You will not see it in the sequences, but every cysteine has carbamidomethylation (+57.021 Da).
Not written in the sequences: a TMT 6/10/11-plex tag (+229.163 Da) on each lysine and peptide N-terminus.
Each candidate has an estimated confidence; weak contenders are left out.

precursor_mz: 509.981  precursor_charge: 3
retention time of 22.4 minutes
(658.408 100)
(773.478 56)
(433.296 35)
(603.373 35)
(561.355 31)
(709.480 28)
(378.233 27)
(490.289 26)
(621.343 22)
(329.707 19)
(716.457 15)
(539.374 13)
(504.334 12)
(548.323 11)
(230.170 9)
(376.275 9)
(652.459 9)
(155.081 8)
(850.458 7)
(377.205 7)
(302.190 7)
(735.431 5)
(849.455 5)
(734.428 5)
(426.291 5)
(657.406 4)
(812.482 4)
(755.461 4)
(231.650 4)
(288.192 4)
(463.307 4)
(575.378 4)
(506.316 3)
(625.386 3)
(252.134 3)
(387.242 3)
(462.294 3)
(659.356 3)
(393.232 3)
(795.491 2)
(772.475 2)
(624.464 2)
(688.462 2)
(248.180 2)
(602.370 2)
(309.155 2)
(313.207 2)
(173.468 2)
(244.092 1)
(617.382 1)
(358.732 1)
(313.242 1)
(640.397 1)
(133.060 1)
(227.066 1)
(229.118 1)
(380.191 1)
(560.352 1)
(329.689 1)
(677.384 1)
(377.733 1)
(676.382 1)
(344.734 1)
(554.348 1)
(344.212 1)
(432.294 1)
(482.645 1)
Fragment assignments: 376.28 y1 | 433.30 y2 | 504.33 y3 | 561.36 y4 | 658.41 y5 | 329.71 y5 2+ | 755.46 y6 | 378.23 y6 2+ | 812.48 y7 | 377.21 b1 | 490.29 b2 | 603.37 b3 | 716.46 b4 | 773.48 b5 | 426.29 b2-CH4SO | 539.37 b3-CH4SO | 652.46 b4-CH4SO | 709.48 b5-CH4SO | 462.29 a2 | 575.38 a3 | 688.46 a4 | 155.08 GP internal | 252.13 GPP internal | 309.16 GPPG internal | 380.19 PPGAG internal | 230.17 tag ion
Candidates, best first:
1. M[Oxidation]ILIGPPGAGK - 0.99
Formula: C64[13C]8H124N14[15N]2O17S; Source protein: Adenylate kinase (ADK1, G0RY15); Protein positions: 46-56; Species: Chaetomium thermophilum; Measured neutral mass: 1526.921 Da; Residues whose order the peaks leave open: none

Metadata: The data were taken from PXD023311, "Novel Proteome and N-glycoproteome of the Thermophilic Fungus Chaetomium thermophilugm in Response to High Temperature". The biological source of the sample is Thermochaetoides thermophila. Sample conditions: strain: CGMCC 3.17990; material: mycelium; medium: CCM medium; time: 3 days growth; temperature: 30, 50 and 55 °C mixed in one TMT set; fraction: 8. Protease used: trypsin. Instrument = Q Exactive Plus; fragmentation = HCD.